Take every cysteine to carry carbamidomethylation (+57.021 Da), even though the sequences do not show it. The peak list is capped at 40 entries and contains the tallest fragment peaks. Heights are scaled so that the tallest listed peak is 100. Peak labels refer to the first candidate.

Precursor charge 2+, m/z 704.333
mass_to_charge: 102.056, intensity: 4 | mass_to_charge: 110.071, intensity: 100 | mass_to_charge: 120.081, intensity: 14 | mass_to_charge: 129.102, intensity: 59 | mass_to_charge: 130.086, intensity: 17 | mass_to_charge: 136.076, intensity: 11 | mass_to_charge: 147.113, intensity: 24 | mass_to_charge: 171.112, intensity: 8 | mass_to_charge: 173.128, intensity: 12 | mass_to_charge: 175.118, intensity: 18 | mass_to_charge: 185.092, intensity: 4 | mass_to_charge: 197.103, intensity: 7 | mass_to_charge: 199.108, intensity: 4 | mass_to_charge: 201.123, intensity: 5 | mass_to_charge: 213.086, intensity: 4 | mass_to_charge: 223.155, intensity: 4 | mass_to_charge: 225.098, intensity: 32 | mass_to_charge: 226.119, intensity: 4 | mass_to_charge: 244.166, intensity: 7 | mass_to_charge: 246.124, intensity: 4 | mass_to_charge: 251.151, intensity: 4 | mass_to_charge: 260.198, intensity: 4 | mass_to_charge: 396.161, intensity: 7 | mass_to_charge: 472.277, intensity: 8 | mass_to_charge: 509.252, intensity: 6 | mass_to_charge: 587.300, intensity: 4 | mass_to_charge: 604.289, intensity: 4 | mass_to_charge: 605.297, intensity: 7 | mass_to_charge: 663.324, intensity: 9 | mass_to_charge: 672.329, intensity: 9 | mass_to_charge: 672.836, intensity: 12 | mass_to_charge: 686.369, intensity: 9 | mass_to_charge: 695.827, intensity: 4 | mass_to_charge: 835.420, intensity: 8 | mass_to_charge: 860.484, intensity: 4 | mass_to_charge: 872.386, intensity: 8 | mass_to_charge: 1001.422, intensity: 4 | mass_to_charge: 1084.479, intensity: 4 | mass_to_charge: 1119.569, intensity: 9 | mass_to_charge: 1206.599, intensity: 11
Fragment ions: 147.113 is y1 +K; 260.198 is y2 +I; 225.098 is b2 +HS; 396.161 is b4 +GN; 509.252 is b5 +I; 872.386 is b8 +TFD; 1001.422 is b9 +E; 129.102 is y1-18; 130.086 is y1-17; 472.277 is y4-64; 587.300 is y5-64; 835.420 is y7-64; 1119.569 is y10-64; 1206.599 is y11-64; 197.103 is a2; 672.329 is p-64(2+); 695.827 is p-17(2+); 102.056 is Imm-E; 110.071 is Imm-H; 120.081 is Imm-F; 672.836 is p-64(2+)+i
Suggested sequence: HSGNITFDEM(ox)IK
Confidence in the match: high
Elemental formula: C60H94N16O21S; Calculated monoisotopic mass: 1406.6500 Da; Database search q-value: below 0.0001; Protein's organism: Dreissena polymorpha; Neutral mass: 1406.651 Da

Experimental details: Source organism: Dreissena polymorpha. The protein sample was treated with trypsin for digestion. Instrument = Q Exactive.